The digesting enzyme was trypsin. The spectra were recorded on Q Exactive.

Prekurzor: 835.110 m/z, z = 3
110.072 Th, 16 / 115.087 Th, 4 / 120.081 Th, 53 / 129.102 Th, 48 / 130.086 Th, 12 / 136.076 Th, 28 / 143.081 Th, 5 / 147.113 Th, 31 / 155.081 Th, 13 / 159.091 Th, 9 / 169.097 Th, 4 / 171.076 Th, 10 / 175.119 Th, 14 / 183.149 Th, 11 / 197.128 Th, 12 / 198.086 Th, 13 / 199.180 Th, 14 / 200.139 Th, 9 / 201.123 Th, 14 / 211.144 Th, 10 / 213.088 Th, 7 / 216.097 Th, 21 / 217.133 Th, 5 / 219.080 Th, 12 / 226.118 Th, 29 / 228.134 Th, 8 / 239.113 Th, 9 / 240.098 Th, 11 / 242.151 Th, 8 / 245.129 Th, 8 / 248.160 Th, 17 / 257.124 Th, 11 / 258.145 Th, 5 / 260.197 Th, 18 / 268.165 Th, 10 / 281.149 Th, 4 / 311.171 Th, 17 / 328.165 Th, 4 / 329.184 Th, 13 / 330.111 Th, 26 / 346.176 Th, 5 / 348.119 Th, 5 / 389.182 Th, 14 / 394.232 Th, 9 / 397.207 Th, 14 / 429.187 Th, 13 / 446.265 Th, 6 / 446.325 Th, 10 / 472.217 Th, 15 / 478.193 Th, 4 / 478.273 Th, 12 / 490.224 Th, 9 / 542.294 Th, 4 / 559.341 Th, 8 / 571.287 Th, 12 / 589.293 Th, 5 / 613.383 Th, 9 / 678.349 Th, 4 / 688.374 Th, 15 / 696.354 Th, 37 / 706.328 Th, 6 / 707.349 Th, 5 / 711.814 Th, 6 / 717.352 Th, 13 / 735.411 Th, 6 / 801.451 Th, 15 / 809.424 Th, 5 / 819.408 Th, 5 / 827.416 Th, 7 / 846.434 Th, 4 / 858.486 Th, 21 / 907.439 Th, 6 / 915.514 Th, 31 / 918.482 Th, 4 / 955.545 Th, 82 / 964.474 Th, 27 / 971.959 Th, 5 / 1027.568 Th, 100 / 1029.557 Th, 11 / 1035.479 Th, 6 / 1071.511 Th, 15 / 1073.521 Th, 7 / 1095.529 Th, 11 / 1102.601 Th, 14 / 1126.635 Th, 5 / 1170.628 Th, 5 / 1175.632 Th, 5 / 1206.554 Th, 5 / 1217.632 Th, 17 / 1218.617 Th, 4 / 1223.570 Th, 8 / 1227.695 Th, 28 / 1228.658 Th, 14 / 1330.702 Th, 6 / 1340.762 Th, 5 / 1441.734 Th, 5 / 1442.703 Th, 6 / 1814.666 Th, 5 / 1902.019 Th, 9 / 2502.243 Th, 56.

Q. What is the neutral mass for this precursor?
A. 2502.308 Da, obtained as 3 × (m/z − 1.00728).

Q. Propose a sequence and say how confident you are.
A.
* NTLPQYTVQQLDFPGIEIADIK | 98%

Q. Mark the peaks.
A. 147.113: y1; 260.197: y2; 446.265: y4; 559.341: y5; 688.374: y6; 801.451: y7; 858.486: y8; 955.545: y9; 478.273: y9++; 1102.601: y10; 1217.632: y11; 1330.702: y12; 216.097: b2; 329.184: b3; 717.352: b6; 129.102: y1-H2O; 130.086: y1-NH3; 1441.734: y13-NH3; 198.086: b2-H2O; 311.171: b3-H2O; 268.165: internal PGI; 389.182: internal PQY; 397.207: internal PGIE; 490.224: internal PQYT; 589.293: internal PQYTV; 120.081: immonium F; 136.076: immonium Y

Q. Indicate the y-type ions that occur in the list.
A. y1, y2, y4, y5, y6, y7, y8, y9, y10, y11 and y12.

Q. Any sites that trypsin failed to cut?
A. The peptide contains none.

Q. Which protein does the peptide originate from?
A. Phenoloxidase subunit A3 (406155, A0A8U1BYZ9), residues 417 to 438.